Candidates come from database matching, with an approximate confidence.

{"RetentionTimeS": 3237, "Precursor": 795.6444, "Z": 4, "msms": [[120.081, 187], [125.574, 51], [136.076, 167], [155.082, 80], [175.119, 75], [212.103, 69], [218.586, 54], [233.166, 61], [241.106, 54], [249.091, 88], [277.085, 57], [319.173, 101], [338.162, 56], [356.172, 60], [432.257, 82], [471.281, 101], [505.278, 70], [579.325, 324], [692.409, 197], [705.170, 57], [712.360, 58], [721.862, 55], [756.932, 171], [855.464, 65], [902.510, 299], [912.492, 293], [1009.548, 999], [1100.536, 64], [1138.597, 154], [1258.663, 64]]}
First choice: AFHFDKAAASVLTTSM[+15.9949]VTM[+15.9949]EPGYLFLGSR
Match confidence: 90%
PTMs: oxidation on M16 and oxidation on M19 | Elemental formula: C143H219N35O43S2 | Mass error: +0.6 ppm | Matched intensity: 72% | Bond coverage: 10 of 28 | Source protein: Cleavage and polyadenylation specificity factor subunit 1 (CPSF1, Q10570) | Species: Homo sapiens | Neutral mass: 3178.548 Da | Order not shown by the fragments: A1-H3, F4-L12, T13-M19, G22-Y23, G27-S28
Fragment annotation:
- 120.081: imm F
- 136.076: imm Y
- 155.082: internal PG
- 175.119: y1
- 249.091: internal TM[+15.9949]
- 277.085: internal M[+15.9949]E
- 319.173: y3
- 338.162: b3-H2O
- 356.172: b3
- 432.257: y4
- 505.278: y9^2
- 579.325: y5
- 692.409: y6
- 912.492: y8
- 1009.548: y9
- 1138.597: y10
- 1258.663: b12

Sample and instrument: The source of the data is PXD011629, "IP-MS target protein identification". Antibody cross-linked to CNBr-activated Sepharose 4B, pull-down from membrane or nuclear extracts; target band excised from Coomassie-stained SDS-PAGE, in-gel digested; LC-MS/MS on Q Exactive or LTQ Orbitrap Velos. Recorded for this sample: material: SDS-PAGE gel band of immunoprecipitate; treatment: immunoprecipitation with monoclonal antibody; extract: antibody pull-down, in-gel digest. Protein cleavage by trypsin. The spectra were recorded with HCD fragmentation.